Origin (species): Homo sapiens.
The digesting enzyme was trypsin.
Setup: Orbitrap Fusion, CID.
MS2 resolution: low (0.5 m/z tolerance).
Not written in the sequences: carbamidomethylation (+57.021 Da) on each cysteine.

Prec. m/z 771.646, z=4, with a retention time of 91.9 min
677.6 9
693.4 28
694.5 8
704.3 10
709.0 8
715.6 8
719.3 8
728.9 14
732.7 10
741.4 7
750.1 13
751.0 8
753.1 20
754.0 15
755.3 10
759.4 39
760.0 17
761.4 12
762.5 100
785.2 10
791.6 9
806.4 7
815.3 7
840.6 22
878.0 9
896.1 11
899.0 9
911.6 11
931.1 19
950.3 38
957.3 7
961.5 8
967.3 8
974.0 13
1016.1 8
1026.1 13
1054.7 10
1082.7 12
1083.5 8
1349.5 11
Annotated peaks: none made
Proposed sequence: not identified